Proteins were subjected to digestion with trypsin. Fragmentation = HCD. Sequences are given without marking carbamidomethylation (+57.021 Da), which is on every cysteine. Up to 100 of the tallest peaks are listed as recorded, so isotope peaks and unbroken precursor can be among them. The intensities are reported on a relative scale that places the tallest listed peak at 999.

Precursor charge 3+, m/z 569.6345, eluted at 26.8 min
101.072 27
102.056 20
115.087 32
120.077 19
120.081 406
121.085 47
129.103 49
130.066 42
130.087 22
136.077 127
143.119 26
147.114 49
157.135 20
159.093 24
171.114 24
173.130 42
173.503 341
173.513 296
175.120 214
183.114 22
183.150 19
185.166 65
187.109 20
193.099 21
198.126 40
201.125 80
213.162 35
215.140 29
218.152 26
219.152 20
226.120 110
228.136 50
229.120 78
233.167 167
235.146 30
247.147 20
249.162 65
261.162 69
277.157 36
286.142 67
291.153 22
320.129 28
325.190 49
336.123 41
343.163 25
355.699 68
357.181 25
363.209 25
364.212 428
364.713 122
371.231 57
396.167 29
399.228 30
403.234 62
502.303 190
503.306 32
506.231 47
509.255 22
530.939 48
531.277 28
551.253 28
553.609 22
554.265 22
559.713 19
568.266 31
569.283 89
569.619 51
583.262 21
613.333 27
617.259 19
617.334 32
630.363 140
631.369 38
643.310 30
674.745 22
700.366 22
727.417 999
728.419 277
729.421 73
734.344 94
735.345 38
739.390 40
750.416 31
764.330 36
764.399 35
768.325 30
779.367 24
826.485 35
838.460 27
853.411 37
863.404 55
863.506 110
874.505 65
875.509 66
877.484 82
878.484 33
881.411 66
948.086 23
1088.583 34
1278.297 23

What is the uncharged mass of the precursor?
First m/z − 1.00728, then × 3: 1705.882 Da.

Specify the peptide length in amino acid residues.
15 residues in total.

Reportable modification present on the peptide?
No modification to report.

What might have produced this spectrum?
VEGIGYDFVPQVLDR 0.99

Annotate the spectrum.
175.120: y1
403.234: y3
502.303: y4
630.363: y5
727.417: y6
364.212: y6²⁺
826.485: y7
1088.583: y9
229.120: b2
286.142: b3
399.228: b4
734.344: b7
881.411: b8
613.333: y5-NH3
355.699: y6-NH3²⁺
863.404: b8-H2O
201.125: a2
371.231: a4
143.119: internal-GI-CO
171.114: internal-GI
185.166: internal-VL-CO
198.126: internal-PQ-CO
213.162: internal-VL
219.152: internal-FV-CO
226.120: internal-PQ
228.136: internal-QV
247.147: internal-FV
325.190: internal-VPQ
336.123: internal-GYD
357.181: internal-EGIG
101.072: imm Q
102.056: imm E
120.081: imm F
136.077: imm Y
121.085: imm F M+1
364.713: y6²⁺ M+1
503.306: y4 M+1
631.369: y5 M+1
728.419: y6 M+1
729.421: y6 M+2
735.345: b7 M+1

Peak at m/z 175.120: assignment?
Ion: y1. m/z: 175.120. Corresponds to the last residue (R), charge 1+.

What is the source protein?
Cystathionine beta-synthase (CYS4, P32582), residues 243 to 257.